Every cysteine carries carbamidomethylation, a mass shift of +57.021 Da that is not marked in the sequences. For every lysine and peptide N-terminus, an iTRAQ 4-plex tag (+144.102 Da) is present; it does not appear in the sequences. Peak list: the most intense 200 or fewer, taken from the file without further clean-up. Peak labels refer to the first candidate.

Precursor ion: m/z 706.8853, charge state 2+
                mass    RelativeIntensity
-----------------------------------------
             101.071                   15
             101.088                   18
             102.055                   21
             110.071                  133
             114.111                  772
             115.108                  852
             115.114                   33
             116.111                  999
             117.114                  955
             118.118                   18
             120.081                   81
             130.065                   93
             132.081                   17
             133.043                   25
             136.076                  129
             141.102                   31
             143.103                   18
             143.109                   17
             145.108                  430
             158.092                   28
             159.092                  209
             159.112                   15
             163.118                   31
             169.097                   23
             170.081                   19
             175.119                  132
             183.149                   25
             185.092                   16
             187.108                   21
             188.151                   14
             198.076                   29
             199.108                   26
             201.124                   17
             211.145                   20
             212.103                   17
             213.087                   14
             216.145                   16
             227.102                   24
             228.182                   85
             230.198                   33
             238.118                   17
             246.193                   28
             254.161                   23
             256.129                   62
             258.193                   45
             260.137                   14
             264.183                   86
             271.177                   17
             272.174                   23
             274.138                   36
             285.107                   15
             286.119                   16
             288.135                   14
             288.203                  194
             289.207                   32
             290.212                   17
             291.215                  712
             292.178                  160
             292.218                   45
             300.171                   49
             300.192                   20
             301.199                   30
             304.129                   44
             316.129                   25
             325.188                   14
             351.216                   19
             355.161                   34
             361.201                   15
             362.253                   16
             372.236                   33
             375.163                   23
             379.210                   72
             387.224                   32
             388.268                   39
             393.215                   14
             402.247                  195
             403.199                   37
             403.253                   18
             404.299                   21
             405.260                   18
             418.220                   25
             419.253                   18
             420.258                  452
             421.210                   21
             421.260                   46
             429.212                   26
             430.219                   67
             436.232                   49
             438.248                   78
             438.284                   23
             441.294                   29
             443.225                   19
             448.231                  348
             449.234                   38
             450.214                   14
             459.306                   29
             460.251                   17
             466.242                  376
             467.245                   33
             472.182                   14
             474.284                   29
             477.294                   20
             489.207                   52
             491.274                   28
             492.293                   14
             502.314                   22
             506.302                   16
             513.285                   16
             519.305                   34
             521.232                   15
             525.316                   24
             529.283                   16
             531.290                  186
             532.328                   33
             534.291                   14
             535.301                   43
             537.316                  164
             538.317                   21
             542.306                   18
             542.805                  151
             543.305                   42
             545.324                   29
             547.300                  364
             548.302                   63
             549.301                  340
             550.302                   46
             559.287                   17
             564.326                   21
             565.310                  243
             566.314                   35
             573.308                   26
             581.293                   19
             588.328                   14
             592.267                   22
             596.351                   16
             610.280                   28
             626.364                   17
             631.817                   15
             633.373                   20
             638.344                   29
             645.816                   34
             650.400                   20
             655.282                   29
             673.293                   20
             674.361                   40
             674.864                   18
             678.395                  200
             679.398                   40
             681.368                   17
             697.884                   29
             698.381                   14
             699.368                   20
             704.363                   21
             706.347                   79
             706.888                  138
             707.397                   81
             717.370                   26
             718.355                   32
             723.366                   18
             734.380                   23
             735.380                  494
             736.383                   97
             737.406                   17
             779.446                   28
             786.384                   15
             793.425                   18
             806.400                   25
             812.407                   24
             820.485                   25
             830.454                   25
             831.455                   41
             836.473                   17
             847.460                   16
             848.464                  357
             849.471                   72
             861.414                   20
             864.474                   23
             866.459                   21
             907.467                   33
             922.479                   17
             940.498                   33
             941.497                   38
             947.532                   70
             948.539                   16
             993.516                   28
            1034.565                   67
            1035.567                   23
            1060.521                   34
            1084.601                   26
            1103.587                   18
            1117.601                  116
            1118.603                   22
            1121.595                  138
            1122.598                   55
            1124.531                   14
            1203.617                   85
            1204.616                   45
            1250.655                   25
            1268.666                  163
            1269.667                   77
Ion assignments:
y1 +K: 291.215
y2 +E: 420.258
y3 +E: 549.301
y4 +W: 735.380
y5 +L: 848.464
y6 +V: 947.532
y7 +S: 1034.565
y8 +S: 1121.595
b1 +F: 292.178
b2 +S: 379.210
b3 +S: 466.242
b4 +V: 565.310
b5 +L: 678.395
b6 +W: 864.474
b7 +E: 993.516
y2-H2O: 402.247
y3-H2O: 531.290
y4-H2O: 717.370
y4-NH3: 718.355
y5-H2O: 830.454
y8-H2O: 1103.587
b2-H2O: 361.201
b3-H2O: 448.231
b4-H2O: 547.300
a1: 264.183
a2: 351.216
a3: 438.248
a4: 537.316
a5: 650.400
prec-H2O(2+): 697.884
prec(2+): 706.888
int(SV-CO): 159.112
int(SV-H2O): 169.097
int(SV): 187.108
int(SSV-H2O): 256.129
int(LW-CO): 272.174
int(SSV): 274.138
int(WE-CO): 288.135
int(LW): 300.171
int(SVL): 300.192
int(WE): 316.129
int(SSVL): 387.224
int(LWE): 429.212
immonium E: 102.055
immonium F: 120.081
immonium W: 159.092
intact tag: 145.108
reporter ion: 114.111
reporter ion: 115.108
reporter ion: 115.114
reporter ion: 116.111
reporter ion: 117.114
reporter ion iso1: 118.118
y1 iso1: 292.218
y2-H2O iso1: 403.253
y2 iso1: 421.260
b3-H2O iso1: 449.234
b3 iso1: 467.245
a4 iso1: 538.317
b4-H2O iso1: 548.302
y3 iso1: 550.302
b4 iso1: 566.314
b5 iso1: 679.398
prec-H2O(2+) iso1: 698.381
y4 iso1: 736.383
y5 iso1: 849.471
y6 iso1: 948.539
y7 iso1: 1035.567
y8 iso1: 1122.598
Sequences that fit: {"FSSVLWEEK": 0.99}
Modifications: only the fixed ones | Chemical formula: C61[13C]6H101N13[15N]2O18 | Monoisotopic mass: 1411.7591 Da | Intensity explained: 71% | Protein: Dehydrogenase/reductase SDR family member 4 (Dhrs4, Q99LB2) | Location: 220-228 | Species: Mus musculus

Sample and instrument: The sample material stems from Mus musculus. Recorded for this sample: material: sperm; itraq mix: Cmtm4 knockout and wild type. Digestion: trypsin. The instrument used was Q Exactive.